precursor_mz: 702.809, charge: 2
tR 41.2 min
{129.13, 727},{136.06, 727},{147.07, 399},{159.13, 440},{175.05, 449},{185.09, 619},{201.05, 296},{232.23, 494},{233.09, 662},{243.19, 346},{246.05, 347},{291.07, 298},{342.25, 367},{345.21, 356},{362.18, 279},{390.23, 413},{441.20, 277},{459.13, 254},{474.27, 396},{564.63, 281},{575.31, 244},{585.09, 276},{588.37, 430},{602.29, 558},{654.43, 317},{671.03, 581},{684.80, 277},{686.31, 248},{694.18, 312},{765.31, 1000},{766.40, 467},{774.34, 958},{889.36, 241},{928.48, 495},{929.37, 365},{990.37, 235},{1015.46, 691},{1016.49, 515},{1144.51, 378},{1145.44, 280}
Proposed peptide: EMESYYQEIGR
Match confidence: 0.99
Intensity explained: 51%; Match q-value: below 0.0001; Measured neutral mass: 1403.603 Da; Residues the ladder does not order: E1-M2
Interpreted peaks: imm. Y at 136.06 | y1 at 175.05 | y2 at 232.23 | a2 at 233.09 | y3 at 345.21 | a3 at 362.18 | b3 at 390.23 | b4-18 at 459.13 | y4 at 474.27 | y5 at 602.29 | y6 at 765.31 | y6 iso1 at 766.40 | y7 at 928.48 | y7 iso1 at 929.37 | y8 at 1015.46 | y8 iso1 at 1016.49 | y9 at 1144.51 | y9 iso1 at 1145.44

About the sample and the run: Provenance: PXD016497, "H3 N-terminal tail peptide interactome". The sample was obtained from Xenopus laevis. Experimental condition: material: egg extract; extract: biotinylated H3.3 N-terminal tail peptide pull-down, streptavidin beads. Enzyme: trypsin. Instrument: Orbitrap Fusion (fragmentation by HCD). Fragment tolerance: 0.5 m/z.